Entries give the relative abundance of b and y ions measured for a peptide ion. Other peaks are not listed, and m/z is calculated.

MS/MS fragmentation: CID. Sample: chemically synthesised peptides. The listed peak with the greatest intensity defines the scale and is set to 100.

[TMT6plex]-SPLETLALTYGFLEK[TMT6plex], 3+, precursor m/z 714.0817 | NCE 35
309.705 1 y3++
317.202 1 b1+
376.276 90 y1+
383.239 9 y4++
411.750 1 y5++
493.281 7 y6++
505.318 100 y2+
543.805 6 y7++
600.347 21 y8++
618.402 57 y3+
635.866 6 y9++
656.382 7 b4+
692.408 29 y10++
757.429 3 b5+
765.471 21 y4+
807.453 26 y12++
822.492 41 y5+
863.995 3 y13++
870.513 6 b6+
941.551 10 b7+
985.556 9 y6+
1054.635 21 b8+
1086.603 10 y7+
1155.682 7 b9+
1199.687 3 y8+
1270.724 18 y9+
1318.746 3 b10+

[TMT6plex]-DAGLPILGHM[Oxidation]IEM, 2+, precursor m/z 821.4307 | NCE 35
345.197 6 b1+
416.234 3 b2+
473.256 7 b3+
528.764 1 y9++
539.220 4 y4+
552.324 33 b9++
585.307 5 y10++
586.340 39 b4+
613.817 2 y11++
625.842 84 b10++
649.336 5 y12++
676.279 9 y5+
682.384 57 b11++
683.393 6 b5+
733.301 18 y6+
746.905 100 b12++
796.477 32 b6+
846.385 13 y7+
909.561 32 b7+
959.469 2 y8+
966.582 21 b8+
1056.522 19 y9+
1103.641 14 b9+
1169.606 2 y10+
1226.627 2 y11+
1297.664 5 y12+

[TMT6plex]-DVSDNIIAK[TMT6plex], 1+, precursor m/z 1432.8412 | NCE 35
444.266 3 b2+
447.313 17 y2+
531.298 4 b3+
560.397 21 y3+
646.325 53 b4+
673.481 8 y4+
760.367 50 b5+
787.524 90 y5+
873.452 79 b6+
902.551 9 y6+
986.536 79 b7+
989.583 18 y7+
1057.573 69 b8+
1088.651 100 y8+

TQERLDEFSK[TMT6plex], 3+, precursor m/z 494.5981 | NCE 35
230.114 18 b2+
232.158 9 y2++
258.132 1 b4++
305.692 14 y3++
359.156 10 b3+
370.213 2 y4++
372.188 8 b6++
376.276 49 y1+
427.727 11 y5++
436.709 25 b7++
463.308 100 y2+
484.269 10 y6++
510.243 34 b8++
515.257 4 b4+
553.759 23 b9++
562.319 12 y7++
610.376 20 y3+
626.840 70 y8++
628.341 12 b5+
690.870 2 y9++
739.419 4 y4+
743.368 7 b6+
854.446 2 y5+
872.411 19 b7+
1019.479 3 b8+

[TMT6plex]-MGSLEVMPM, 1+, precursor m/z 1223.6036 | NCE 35
418.232 1 b2+
477.220 1 y4+
505.264 5 b3+
618.348 7 b4+
719.347 6 y6+
747.391 53 b5+
846.459 77 b6+
977.500 100 b7+
1074.552 3 b8+

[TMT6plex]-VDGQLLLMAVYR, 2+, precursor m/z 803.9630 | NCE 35
329.239 12 b1+
376.710 8 y6++
437.251 19 y3+
444.266 77 b2+
489.794 15 y8++
501.287 8 b3+
508.288 38 y4+
553.823 15 y9++
582.334 12 y10++
629.346 35 b4+
639.328 100 y5+
639.847 8 y11++
742.430 65 b5+
752.412 31 y6+
855.514 31 b6+
865.496 19 y7+
968.598 31 b7+
978.581 35 y8+
1099.638 31 b8+
1106.639 4 y9+
1163.661 92 y10+
1170.675 23 b9+
1269.744 15 b10+
1278.688 42 y11+
1432.807 19 b11+

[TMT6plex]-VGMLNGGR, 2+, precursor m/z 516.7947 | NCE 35
175.119 15 y1+
232.140 1 y2+
289.162 4 y3+
324.168 1 y6++
329.239 33 b1+
352.679 2 y7++
386.260 47 b2+
403.205 10 y4+
630.385 37 b4+
647.329 18 y6+
704.351 100 y7+
744.428 34 b5+
801.449 17 b6+
858.471 39 b7+

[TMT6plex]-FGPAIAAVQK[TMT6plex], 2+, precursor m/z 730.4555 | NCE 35
376.276 100 y1+
377.239 32 b1+
429.784 6 y6++
434.260 15 b2+
504.334 41 y2+
531.313 4 b3+
542.340 5 y9++
602.350 26 b4+
603.403 25 y3+
674.440 56 y4+
715.434 50 b5+
745.477 35 y5+
786.471 44 b6+
857.508 38 b7+
858.561 17 y6+
929.598 4 y7+
956.577 30 b8+
1026.651 18 y8+
1083.672 35 y9+
1084.635 78 b9+